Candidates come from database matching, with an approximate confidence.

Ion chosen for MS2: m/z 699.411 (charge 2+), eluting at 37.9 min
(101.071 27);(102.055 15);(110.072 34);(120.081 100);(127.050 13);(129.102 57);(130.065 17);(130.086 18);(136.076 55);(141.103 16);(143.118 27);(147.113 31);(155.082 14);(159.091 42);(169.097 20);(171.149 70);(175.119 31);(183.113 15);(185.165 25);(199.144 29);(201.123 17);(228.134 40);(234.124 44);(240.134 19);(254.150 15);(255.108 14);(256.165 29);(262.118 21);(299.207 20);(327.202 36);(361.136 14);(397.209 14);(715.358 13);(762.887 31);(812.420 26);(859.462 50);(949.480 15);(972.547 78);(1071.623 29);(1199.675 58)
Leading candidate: VVGAVID(+57.02)QGLITR (prob. 70%); or other (prob. 30%)
Marked peaks: y8 (972.547), a2 (171.149), y11 (1199.675), y7 (859.462), internal VGA (228.134), b4 (327.202), y1 (175.119), y9 (1071.623), b2 (199.144), b3 (256.165), imm. Q (101.071), a4 (299.207)

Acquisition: The material is from Homo sapiens. The digestion used trypsin. Mass spectrometer Q Exactive HF, fragmentation HCD.